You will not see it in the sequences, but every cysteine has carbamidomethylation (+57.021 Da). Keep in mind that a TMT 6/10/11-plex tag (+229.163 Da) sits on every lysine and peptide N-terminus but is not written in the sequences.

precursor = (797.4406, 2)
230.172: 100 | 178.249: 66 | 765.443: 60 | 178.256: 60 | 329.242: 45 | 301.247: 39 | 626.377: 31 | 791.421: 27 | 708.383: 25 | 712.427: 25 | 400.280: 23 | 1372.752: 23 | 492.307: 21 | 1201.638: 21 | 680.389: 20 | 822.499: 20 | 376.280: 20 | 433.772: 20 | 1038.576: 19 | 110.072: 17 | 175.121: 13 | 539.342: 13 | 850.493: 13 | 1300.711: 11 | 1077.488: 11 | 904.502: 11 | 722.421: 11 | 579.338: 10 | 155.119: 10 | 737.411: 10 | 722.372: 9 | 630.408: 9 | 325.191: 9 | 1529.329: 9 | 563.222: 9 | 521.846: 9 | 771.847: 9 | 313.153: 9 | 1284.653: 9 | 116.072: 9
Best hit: VYSEM[Oxidation]ISYK
Conf.: 99%
PTMs: oxidation on M5; Theoretical neutral mass: 1592.8526 Da; Share of listed intensity explained: 55%; Cleavages seen: 7 of 8; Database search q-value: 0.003; From protein: GMP synthase [glutamine-hydrolyzing] (guaA, B8FNW7); Position in protein: 28-36; Taxon: Desulfitobacterium hafniense; Measured neutral mass: 1592.867 Da; Peptide ends: one end was not made by the enzyme; Residues whose order the peaks leave open: M5-I6
Assignments:
* 230.172 = tag ion
* 765.443 = precursor-CH4SO^2
* 329.242 = b1
* 301.247 = a1
* 626.377 = y3
* 791.421 = b5-CH4SO
* 708.383 = b4
* 492.307 = b2
* 1201.638 = y8-CH4SO
* 680.389 = a4
* 822.499 = y5-CH4SO
* 376.280 = y1
* 1038.576 = y7-CH4SO
* 539.342 = y2
* 904.502 = b6-CH4SO
* 579.338 = b3

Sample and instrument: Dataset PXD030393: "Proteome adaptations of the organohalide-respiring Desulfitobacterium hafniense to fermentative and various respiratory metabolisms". Sample origin: Desulfitobacterium hafniense DCB-2. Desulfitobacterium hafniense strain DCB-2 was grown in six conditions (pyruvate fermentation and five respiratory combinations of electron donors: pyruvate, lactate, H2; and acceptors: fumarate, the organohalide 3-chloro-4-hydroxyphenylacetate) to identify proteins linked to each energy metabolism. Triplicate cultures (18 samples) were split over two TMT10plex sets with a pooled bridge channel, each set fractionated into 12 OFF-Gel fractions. Recorded for this sample: strain: DCB-2; material: cells; extract: OFF-Gel peptide fraction; fraction: 05. Protease used: trypsin. Which instrument and fragmentation? Orbitrap Fusion Lumos and HCD.